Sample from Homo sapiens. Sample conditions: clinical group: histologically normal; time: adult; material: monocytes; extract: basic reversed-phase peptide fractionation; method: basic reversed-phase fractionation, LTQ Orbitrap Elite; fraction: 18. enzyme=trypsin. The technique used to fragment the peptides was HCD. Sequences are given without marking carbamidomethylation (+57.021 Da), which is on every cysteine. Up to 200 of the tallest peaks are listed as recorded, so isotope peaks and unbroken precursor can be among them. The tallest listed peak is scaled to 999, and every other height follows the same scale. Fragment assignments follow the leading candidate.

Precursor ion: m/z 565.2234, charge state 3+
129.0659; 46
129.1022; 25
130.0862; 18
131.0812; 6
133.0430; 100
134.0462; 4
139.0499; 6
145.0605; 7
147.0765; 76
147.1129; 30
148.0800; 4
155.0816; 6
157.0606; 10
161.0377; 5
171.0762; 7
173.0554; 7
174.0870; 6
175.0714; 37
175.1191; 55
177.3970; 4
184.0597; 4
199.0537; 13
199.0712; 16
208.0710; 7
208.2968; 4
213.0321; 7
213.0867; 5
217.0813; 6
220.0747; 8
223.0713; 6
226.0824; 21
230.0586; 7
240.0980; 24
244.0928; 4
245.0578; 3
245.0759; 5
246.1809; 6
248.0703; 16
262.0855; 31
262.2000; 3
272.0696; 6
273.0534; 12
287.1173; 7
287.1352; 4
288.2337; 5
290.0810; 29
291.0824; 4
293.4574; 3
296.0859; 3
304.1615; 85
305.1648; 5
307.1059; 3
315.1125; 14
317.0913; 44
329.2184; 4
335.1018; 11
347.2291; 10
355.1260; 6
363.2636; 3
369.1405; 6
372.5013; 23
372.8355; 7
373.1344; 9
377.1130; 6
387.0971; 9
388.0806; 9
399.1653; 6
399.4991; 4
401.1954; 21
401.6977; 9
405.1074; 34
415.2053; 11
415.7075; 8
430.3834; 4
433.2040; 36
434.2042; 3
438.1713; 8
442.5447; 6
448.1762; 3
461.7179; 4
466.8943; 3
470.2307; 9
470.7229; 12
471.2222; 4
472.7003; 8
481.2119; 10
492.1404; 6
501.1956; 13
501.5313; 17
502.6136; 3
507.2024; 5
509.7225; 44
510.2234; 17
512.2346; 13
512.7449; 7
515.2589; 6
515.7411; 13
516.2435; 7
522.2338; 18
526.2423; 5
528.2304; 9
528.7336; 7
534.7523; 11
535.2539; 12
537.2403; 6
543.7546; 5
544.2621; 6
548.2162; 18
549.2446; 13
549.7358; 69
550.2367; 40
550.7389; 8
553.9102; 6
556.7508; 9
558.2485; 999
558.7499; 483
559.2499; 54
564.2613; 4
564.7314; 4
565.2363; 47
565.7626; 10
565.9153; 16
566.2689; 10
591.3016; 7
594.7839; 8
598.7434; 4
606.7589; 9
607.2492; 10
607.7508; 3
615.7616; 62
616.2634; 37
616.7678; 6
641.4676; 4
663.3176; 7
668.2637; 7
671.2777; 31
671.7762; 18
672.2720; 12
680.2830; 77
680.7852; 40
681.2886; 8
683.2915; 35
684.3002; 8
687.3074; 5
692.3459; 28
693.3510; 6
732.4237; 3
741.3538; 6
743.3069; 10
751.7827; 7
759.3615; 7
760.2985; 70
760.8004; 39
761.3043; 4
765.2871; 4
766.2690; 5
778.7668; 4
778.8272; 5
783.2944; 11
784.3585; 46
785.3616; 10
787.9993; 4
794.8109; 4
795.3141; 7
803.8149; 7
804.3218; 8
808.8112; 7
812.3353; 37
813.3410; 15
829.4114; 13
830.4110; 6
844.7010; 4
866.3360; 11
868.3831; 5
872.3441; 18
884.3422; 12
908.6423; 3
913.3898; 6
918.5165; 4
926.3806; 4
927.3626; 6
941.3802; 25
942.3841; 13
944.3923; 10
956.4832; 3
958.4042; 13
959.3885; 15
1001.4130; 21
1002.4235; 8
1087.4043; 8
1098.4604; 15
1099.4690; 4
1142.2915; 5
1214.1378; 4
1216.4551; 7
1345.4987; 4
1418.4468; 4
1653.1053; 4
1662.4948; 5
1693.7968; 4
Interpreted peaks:
m/z 133.0430: imm(C(cam))
m/z 134.0462: imm(C(cam)) M+1
m/z 147.0765: a2
m/z 148.0800: a2 M+1
m/z 155.0816: int. PG
m/z 157.0606: b2-H2O
m/z 175.0714: b2
m/z 175.1191: y1
m/z 213.0867: int. DP
m/z 217.0813: int. ED-CO
m/z 220.0747: int. SC-CO
m/z 230.0586: int. SC-H2O
m/z 245.0759: int. ED
m/z 248.0703: int. SC
m/z 262.0855: int. CE-CO
m/z 272.0696: int. CE-H2O
m/z 287.1352: y2-NH3
m/z 290.0810: int. CE
m/z 291.0824: int. CE M+1
m/z 304.1615: y2
m/z 305.1648: y2 M+1
m/z 307.1059: a3
m/z 315.1125: int. PGC
m/z 317.0913: b3-H2O
m/z 335.1018: b3
m/z 377.1130: int. SCE
m/z 387.0971: int. CED-H2O
m/z 401.1954: y6++
m/z 401.6977: y6++ M+1
m/z 405.1074: int. CED
m/z 433.2040: y3
m/z 434.2042: y3 M+1
m/z 472.7003: y7-NH3++
m/z 481.2119: y7++
m/z 492.1404: int. SCED
m/z 507.2024: y12+++
m/z 509.7225: y8++
m/z 510.2234: y8++ M+1
m/z 549.2446: y9-H2O++
m/z 549.7358: y9-NH3++
m/z 550.2367: y9-NH3++ M+1
m/z 550.7389: y9-NH3++ M+2
m/z 558.2485: y9++
m/z 558.7499: y9++ M+1
m/z 559.2499: y9++ M+2
m/z 606.7589: y10-H2O++
m/z 607.2492: y10-NH3++
m/z 607.7508: y10-NH3++ M+1
m/z 615.7616: y10++
m/z 616.2634: y10++ M+1
m/z 616.7678: y10++ M+2
m/z 671.2777: y11-H2O++
m/z 671.7762: y11-H2O++ M+1
m/z 672.2720: y11-H2O++ M+2
m/z 680.2830: y11++
m/z 680.7852: y11++ M+1
m/z 681.2886: y11++ M+2
m/z 683.2915: int. PGCPRD
m/z 684.3002: int. PGCPRD M+1
m/z 687.3074: y5-NH3
m/z 751.7827: y12-NH3++
m/z 760.2985: y12++
m/z 760.8004: y12++ M+1
m/z 761.3043: y12++ M+2
m/z 784.3585: y6-NH3
m/z 785.3616: y6-NH3 M+1
m/z 794.8109: y13-H2O++
m/z 795.3141: y13-H2O++ M+1
m/z 803.8149: y13++
m/z 804.3218: y13++ M+1
m/z 944.3923: y7-NH3
m/z 1001.4130: y8-NH3
m/z 1002.4235: y8-NH3 M+1
m/z 1098.4604: y9-NH3
m/z 1099.4690: y9-NH3 M+1
Proposed sequence: SSCEDPGCPRDEER (prob. 0.99)
Mods: only the fixed ones
Mass error: +0.9 ppm
Intensity explained: 73%
Backbone bonds with an ion: 11 of 13
From protein: Tyrosine-protein kinase HCK (HCK, P08631)
Neutral mass: 1692.648 Da
Stretches of unproven order: P9-D11